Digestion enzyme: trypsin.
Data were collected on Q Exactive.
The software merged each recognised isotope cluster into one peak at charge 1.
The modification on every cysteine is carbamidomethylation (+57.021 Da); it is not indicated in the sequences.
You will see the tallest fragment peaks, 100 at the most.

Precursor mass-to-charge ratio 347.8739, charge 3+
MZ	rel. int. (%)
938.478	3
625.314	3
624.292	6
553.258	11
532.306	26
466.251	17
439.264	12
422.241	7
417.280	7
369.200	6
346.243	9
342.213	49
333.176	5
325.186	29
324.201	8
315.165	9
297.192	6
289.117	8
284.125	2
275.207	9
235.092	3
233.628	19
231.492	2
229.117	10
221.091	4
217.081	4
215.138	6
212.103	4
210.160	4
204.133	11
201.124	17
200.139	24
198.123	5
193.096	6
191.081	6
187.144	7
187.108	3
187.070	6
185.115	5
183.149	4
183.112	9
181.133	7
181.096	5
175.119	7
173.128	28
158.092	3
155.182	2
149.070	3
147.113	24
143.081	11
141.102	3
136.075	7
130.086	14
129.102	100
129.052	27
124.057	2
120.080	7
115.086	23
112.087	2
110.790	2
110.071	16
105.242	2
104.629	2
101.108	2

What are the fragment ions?
a1 101.11
y1-H2O 129.10
y1-NH3 130.09
y1 147.11
b2-H2O 210.16
y2 275.21
int PAD 284.13
b3-H2O 324.20
b3-NH3 325.19
b3 342.21
y3 346.24
y4 417.28
b4-NH3 422.24
b4 439.26
y5 532.31

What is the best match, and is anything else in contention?
KVNPADAAKK (prob. 0.99)

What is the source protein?
40S ribosomal protein S26 (DASC09_053780, A0AAV5QVB5, Saccharomycopsis crataegensis), residues 108 to 117.